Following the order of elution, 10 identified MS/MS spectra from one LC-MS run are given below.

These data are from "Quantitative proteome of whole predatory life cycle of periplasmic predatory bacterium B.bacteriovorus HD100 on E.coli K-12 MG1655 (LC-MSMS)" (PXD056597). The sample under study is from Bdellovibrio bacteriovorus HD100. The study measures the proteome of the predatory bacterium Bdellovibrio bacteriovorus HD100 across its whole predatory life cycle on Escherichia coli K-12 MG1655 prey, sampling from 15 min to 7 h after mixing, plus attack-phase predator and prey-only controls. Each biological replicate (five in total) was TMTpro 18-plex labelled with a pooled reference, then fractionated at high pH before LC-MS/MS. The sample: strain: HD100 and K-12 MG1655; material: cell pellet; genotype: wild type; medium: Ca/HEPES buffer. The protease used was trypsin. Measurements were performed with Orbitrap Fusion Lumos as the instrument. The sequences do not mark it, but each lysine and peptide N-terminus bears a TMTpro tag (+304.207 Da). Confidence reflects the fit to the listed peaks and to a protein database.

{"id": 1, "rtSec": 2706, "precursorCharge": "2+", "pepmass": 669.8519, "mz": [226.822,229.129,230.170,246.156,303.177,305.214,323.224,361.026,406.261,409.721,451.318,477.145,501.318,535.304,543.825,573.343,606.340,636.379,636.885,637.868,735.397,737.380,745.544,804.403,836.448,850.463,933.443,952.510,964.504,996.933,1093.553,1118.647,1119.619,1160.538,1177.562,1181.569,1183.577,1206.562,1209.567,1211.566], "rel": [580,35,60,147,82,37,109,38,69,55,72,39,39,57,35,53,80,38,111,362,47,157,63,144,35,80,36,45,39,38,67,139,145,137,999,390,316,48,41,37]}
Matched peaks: 246.156 y2; 804.403 y7; 933.443 y8; 406.261 b1; 535.304 b2; 606.340 b3; 737.380 b4; 850.463 b5; 964.504 b6; 1093.553 b7; 229.129 y2-NH3; 305.214 tag ion
Call: TEAMINEAR, very high, 99%
Mass error: -3.1 ppm; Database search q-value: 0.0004

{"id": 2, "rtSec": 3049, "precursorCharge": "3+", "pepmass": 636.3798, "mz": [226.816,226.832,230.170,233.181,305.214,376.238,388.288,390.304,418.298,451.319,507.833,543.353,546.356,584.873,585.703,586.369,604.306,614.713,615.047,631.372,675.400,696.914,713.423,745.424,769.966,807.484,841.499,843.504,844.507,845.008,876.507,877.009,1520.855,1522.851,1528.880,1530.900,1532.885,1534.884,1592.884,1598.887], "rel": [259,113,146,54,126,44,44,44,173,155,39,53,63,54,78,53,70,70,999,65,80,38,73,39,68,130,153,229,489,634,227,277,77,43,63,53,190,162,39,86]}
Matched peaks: 451.319 y1; 507.833 y3²⁺; 543.353 y4²⁺; 745.424 y7²⁺; 418.298 b1; 546.356 b2; 675.400 b3; 713.423 y7-CH4SO²⁺; 390.304 a1; 615.047 precursor-CH4SO³⁺; 305.214 tag ion
Call: LQEM[Oxidation]AMKK, high, 85%
Mass error: -1.4 ppm; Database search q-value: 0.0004

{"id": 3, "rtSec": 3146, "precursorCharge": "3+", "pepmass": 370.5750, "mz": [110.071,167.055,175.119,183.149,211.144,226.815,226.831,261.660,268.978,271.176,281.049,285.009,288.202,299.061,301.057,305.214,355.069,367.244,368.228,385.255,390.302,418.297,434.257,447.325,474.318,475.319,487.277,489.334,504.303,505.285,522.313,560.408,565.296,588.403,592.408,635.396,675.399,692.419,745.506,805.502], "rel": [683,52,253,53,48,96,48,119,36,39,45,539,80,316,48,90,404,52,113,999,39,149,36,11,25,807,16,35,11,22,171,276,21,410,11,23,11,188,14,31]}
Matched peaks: 175.119 y1; 288.202 y2; 385.255 y3; 522.313 y4; 261.660 y4²⁺; 635.396 y5; 692.419 y6; 418.297 b1; 475.319 b2; 588.403 b3; 271.176 y2-NH3; 367.244 y3-H2O; 368.228 y3-NH3; 504.303 y4-H2O; 505.285 y4-NH3; 675.399 y6-NH3; 390.302 a1; 447.325 a2; 560.408 a3; 183.149 PL-CO internal; 211.144 PL internal; 110.071 imm. H; 305.214 tag ion
Call: LGIHPLR, very high, 99%
Mass error: -0.9 ppm; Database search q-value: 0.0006

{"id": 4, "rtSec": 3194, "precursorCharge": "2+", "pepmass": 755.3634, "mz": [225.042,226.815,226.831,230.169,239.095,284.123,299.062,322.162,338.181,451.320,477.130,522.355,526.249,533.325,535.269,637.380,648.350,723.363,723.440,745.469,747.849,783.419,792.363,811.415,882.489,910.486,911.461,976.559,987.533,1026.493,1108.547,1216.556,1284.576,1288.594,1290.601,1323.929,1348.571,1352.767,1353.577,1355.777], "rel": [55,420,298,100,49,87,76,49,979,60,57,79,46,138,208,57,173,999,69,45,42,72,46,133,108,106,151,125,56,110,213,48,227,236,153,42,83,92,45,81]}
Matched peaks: 338.181 y2; 535.269 b2; 648.350 b3; 811.415 b4; 910.486 b5; 911.461 y7-CH4SO; 1026.493 y8-CH4SO; 1108.547 b7-CH4SO; 783.419 a4; 882.489 a5; 723.363 precursor-CH4SO²⁺
Call: DDIYVM[Oxidation]DYR, very high, 99%
Mass error: -1.3 ppm; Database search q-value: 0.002

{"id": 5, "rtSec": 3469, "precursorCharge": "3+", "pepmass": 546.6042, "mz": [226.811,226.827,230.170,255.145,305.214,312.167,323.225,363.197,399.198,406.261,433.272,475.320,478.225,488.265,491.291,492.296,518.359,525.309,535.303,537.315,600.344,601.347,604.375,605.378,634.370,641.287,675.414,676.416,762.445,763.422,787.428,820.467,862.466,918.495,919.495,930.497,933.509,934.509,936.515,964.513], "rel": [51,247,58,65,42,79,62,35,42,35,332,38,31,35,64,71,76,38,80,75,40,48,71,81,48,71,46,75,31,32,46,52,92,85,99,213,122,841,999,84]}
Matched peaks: 363.197 y3; 478.225 y4; 641.287 y5; 406.261 b1; 535.303 b2; 634.370 b3; 305.214 tag ion
Call: TEVESFYDSTR, high, 90%
Mass error: +0.2 ppm; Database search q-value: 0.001

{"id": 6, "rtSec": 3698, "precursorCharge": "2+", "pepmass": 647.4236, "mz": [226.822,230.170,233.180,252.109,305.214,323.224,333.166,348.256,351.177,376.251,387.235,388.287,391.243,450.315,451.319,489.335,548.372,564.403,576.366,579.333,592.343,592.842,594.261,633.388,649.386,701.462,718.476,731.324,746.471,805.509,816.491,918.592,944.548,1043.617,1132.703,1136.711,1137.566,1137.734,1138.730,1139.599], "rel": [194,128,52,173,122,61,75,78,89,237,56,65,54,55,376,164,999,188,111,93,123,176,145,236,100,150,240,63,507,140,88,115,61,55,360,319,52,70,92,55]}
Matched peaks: 451.319 y1; 548.372 y2; 718.476 y4; 805.509 y5; 918.592 y6; 376.251 b1; 489.335 b2; 576.366 b3; 633.388 b4; 746.471 b5; 348.256 a1; 305.214 tag ion
Call: ALSGLPK, very high, 99%
Mass error: +1.0 ppm; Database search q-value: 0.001

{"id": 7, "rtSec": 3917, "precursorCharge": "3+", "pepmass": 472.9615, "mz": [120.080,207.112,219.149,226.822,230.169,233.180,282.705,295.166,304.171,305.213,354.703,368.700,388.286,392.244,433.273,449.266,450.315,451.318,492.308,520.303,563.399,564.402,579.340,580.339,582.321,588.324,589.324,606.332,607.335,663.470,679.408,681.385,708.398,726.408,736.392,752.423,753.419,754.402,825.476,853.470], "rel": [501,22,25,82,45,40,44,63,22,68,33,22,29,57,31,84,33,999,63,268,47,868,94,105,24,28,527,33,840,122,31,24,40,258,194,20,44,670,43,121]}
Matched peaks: 451.318 y1; 564.402 y2; 282.705 y2²⁺; 663.470 y3; 392.244 b1; 449.266 b2; 520.303 b3; 607.335 b4; 754.402 b5; 853.470 b6; 589.324 b4-H2O; 736.392 b5-H2O; 492.308 a3; 579.340 a4; 726.408 a5; 825.476 a6; 120.080 imm. F; 305.213 tag ion
Call: SGASFVLK, very high, 99%
Mass error: -0.5 ppm; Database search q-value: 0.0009

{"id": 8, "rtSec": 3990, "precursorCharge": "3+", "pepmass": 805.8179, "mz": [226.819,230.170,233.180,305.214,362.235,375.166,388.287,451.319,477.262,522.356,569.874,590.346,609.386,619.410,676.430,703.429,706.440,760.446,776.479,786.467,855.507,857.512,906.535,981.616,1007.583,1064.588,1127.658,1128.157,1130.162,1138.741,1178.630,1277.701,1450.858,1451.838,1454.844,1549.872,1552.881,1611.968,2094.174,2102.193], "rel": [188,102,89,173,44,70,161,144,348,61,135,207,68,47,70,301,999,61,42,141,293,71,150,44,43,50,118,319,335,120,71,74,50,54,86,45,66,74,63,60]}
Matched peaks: 451.319 y1; 522.356 y2; 609.386 y3; 706.440 y4; 1138.741 y5; 569.874 y5²⁺; 619.410 y6²⁺; 676.430 y7²⁺; 1611.968 y9; 362.235 b1; 477.262 b2; 590.346 b3; 703.429 b4; 1064.588 b7; 1178.630 b8; 1277.701 b9; 855.507 b10²⁺; 786.467 b5-H2O; 375.166 PYN internal; 906.535 PYNVK internal; 305.214 tag ion
Call: GDILTPYNVKPSAK, very high, 99%
Mass error: -1.5 ppm; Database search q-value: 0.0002

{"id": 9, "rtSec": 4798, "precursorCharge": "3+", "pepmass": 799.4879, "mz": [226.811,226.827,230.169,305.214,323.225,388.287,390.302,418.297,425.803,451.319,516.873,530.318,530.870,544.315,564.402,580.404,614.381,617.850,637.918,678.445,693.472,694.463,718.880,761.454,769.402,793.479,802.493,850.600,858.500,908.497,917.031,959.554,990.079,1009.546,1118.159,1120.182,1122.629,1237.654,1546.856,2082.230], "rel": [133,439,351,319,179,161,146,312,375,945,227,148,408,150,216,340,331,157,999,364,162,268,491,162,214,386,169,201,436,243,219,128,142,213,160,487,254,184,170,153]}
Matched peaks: 451.319 y1; 564.402 y2; 678.445 y3; 793.479 y4; 908.497 y5; 1009.546 y6; 1122.629 y7; 1237.654 y8; 1546.856 y11; 990.079 y12²⁺; 418.297 b1; 850.600 b2; 425.803 b2²⁺; 530.870 b4²⁺; 580.404 b5²⁺; 637.918 b6²⁺; 694.463 b7²⁺; 802.493 b9²⁺; 917.031 b11²⁺; 390.302 a1; 305.214 tag ion
Call: IKPIVDLTDDNLK, high, 95%
Mass error: -3.7 ppm; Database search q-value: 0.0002

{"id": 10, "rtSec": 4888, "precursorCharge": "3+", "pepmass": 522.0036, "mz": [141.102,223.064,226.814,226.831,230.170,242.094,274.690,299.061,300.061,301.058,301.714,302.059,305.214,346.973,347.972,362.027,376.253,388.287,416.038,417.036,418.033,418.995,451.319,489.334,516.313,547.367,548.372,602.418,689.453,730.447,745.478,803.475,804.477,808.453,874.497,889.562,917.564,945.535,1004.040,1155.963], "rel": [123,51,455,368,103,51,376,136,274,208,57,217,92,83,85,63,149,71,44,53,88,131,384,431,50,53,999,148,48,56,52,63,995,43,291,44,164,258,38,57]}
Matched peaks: 451.319 y1; 548.372 y2; 274.690 y2²⁺; 376.253 b1; 489.334 b2; 602.418 b3; 689.453 b4; 804.477 b5; 917.564 b6; 889.562 a6; 305.214 tag ion
Call: AILSDIVPK, very high, 99%
Mass error: -0.2 ppm; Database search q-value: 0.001